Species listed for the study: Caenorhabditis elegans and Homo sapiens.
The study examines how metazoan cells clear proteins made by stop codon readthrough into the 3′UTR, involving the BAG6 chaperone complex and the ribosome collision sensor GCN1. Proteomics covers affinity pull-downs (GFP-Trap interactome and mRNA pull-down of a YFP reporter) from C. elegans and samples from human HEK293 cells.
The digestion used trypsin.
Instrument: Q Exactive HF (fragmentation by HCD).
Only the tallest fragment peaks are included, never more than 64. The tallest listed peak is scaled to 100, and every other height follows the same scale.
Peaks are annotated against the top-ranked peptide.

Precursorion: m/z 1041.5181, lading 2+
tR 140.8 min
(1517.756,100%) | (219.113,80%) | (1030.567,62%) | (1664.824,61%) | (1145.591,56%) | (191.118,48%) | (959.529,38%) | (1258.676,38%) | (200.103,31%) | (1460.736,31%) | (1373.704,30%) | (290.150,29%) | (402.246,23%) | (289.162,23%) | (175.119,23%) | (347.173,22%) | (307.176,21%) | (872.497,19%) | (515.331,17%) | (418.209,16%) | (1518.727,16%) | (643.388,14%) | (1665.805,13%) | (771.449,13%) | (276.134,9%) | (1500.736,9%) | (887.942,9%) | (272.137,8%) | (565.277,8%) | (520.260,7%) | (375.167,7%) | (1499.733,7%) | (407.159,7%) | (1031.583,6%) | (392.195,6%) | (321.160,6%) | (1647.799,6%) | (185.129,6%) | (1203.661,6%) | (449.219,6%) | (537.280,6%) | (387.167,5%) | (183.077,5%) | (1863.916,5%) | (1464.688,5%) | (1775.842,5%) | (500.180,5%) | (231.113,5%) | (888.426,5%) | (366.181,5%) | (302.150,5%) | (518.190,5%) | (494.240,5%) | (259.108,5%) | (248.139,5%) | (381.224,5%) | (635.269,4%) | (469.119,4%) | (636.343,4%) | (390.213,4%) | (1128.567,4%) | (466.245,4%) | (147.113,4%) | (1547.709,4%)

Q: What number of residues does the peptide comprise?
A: Number of residues: 19.

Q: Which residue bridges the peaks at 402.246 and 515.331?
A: The residue matching the gap of 113.085 is leucine or isoleucine (L/I), residue mass 113.084.

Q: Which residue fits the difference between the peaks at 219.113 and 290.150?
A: Between the peaks lies a gap of 71.037, matching alanine (A), for which the residue mass is 71.037.

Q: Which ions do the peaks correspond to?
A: {"175.119": "y(1) +R", "289.162": "y(2) +N", "402.246": "y(3) +L", "515.331": "y(4) +L", "643.388": "y(5) +Q", "771.449": "y(6) +Q", "872.497": "y(7) +T", "959.529": "y(8) +S", "1030.567": "y(9) +A", "1145.591": "y(10) +D", "1258.676": "y(11) +L", "1373.704": "y(12) +D", "1460.736": "y(13) +S", "1517.756": "y(14) +G", "1664.824": "y(15) +F", "1863.916": "y(17) +AQ", "219.113": "b(2) +AF", "290.150": "b(3) +A", "418.209": "b(4) +Q", "565.277": "b(5) +F", "1128.567": "y(10)-NH3", "1499.733": "y(14)-H2O", "1500.736": "y(14)-NH3", "1647.799": "y(15)-NH3", "887.942": "y(16)-H2O++", "888.426": "y(16)-NH3++", "272.137": "b(3)-H2O", "191.118": "a(2)", "390.213": "a(4)", "537.280": "a(5)", "200.103": "internal AQ", "248.139": "internal QF-CO", "276.134": "internal QF", "347.173": "internal FAQ", "407.159": "internal FGSD", "494.240": "internal FAQF"}

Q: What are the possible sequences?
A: AFAQFGSDLDASTQQLLNR
Conf.: near certain

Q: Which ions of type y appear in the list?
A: y1, y2, y3, y4, y5, y6, y7, y8, y9, y10, y11, y12, y13, y14, y15 and y17.